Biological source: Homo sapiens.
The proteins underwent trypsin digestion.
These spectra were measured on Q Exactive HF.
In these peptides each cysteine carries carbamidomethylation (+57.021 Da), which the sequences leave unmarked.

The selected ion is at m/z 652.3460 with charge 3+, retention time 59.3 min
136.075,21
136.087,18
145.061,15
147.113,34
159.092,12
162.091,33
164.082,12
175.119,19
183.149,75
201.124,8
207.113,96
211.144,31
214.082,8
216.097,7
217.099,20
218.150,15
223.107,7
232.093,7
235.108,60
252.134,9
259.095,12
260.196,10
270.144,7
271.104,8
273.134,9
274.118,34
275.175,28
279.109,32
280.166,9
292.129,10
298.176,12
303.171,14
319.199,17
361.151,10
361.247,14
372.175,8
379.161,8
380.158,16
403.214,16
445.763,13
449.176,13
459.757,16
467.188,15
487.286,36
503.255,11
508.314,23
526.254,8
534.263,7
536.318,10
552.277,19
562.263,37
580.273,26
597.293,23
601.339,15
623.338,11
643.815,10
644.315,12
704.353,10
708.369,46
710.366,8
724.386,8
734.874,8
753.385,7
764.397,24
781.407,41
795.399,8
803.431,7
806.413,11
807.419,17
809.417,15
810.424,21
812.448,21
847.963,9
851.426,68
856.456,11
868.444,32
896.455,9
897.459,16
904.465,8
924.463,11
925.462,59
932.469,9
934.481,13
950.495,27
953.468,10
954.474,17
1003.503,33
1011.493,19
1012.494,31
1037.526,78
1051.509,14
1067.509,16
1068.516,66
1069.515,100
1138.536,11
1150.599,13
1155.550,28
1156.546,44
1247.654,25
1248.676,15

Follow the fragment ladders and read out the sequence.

Charge 3+ and m/z 652.3460 put the neutral mass of the precursor at 1954.016 Da.

y series, read from the C-terminus, beginning at water plus a proton (19.018):
y1 147.113: +128.095 = K
y2 218.150: +71.037 = A
y3 319.199: +101.049 = T
y5 487.286: +168.087 = perhaps A + P (order unknown)
y7 764.397: +277.111 = perhaps N + Y (order unknown)
y8 851.426: +87.029 = S
y9 950.495: +99.069 = V
y10 1037.526: +87.031 = S
y12 1247.654: +210.128 = perhaps L/I + P (order unknown)
Difference between MH+ and the last y ion: 707.37 = a gap, left open

b fragments, read from the N-terminus, starting with one proton (1.007):
b1 164.082: +163.075 = a gap consistent with Y
b2 279.109: +115.027 = D
b3 380.158: +101.049 = T
b4 467.188: +87.030 = S
b5 580.273: +113.085 = L/I
b6 708.369: +128.096 = K

These steps get as far as <gap 163.075>DTSLK<gap 210.128>SVS<gap 277.111><gap 168.087>TAK, leaving the gaps open. L is written for L/I.

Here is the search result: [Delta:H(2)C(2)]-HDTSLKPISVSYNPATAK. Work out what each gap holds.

[Delta:H(2)C(2)]-H accounts for the 163.075 gap (calc. 163.075).
PI accounts for the 210.128 gap (calc. 210.137).
YN accounts for the 277.111 gap (calc. 277.106).
PA accounts for the 168.087 gap (calc. 168.090).
The whole peptide comes to 1954.016 Da, against 1954.016 measured.

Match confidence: 90%
Annotated peaks: {"imm Y": 136.08, "a1+": 136.09, "y1+": 147.11, "b1+": 164.08, "y2-NH3+": 201.12, "y2+": 218.15, "int. PAT-H2O": 252.13, "int. PAT": 270.14, "b2+": 279.11, "int. PIS-H2O": 280.17, "int. PIS": 298.18, "y3+": 319.20, "b3+": 380.16, "b7++": 403.21, "b4-H2O+": 449.18, "b8++": 459.76, "b4+": 467.19, "y5+": 487.29, "a5+": 552.28, "b5-H2O+": 562.26, "b5+": 580.27, "b6+": 708.37, "b13++": 734.87, "y7+": 764.40, "y8+": 851.43, "b17-NH3++": 896.46, "y9+": 950.50, "y10+": 1037.53, "y12+": 1247.65}